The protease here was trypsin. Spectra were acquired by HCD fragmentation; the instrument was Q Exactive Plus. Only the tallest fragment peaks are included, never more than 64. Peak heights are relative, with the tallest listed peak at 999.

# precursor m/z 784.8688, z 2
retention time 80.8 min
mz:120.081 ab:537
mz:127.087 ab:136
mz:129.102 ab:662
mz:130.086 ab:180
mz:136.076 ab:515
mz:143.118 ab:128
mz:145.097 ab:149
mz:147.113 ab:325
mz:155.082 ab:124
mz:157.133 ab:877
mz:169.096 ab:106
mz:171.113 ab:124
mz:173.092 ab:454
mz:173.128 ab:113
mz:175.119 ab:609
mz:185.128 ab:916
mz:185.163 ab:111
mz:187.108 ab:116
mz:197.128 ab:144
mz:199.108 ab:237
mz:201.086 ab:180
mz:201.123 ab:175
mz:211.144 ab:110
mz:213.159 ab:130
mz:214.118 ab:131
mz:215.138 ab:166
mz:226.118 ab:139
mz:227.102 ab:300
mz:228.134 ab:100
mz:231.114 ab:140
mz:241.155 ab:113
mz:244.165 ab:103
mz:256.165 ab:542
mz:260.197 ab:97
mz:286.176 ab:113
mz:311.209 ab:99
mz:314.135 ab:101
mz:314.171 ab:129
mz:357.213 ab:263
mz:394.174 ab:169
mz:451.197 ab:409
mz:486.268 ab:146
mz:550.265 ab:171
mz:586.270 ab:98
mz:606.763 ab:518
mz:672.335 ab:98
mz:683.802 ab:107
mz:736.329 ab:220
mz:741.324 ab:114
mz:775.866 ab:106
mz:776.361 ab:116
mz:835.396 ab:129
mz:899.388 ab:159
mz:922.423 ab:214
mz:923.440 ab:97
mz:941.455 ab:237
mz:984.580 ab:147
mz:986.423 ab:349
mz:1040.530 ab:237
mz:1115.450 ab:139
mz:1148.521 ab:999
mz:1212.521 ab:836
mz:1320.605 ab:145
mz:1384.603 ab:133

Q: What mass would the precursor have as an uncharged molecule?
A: In daltons, 1567.723, from (m/z − 1.00728) × 2.

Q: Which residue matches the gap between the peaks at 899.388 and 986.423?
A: For a gap of 87.035, the match is serine (S), with residue mass 87.032.

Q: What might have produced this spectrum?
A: AIATPESYADM(ox)LDR
P(correct): 99%

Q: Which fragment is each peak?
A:
136.076  imm(Y)
145.097  internal-AT-28
155.082  internal-AT-18
157.133  a2
171.113  internal-TP-28
173.092  internal-AT
175.119  y1
185.128  b2
199.108  internal-TP
227.102  internal-PE
256.165  b3
286.176  internal-IAT
314.135  internal-PES
357.213  b4
486.268  y4-64
550.265  y4
606.763  y10(2+)
683.802  y12-18(2+)
736.329  y6
775.866  prec-18(2+)
776.361  prec-18(2+) 13C
835.396  y7-64
899.388  y7
922.423  y8-64
986.423  y8
1148.521  y10-64
1212.521  y10
1320.605  y12-64
1384.603  y12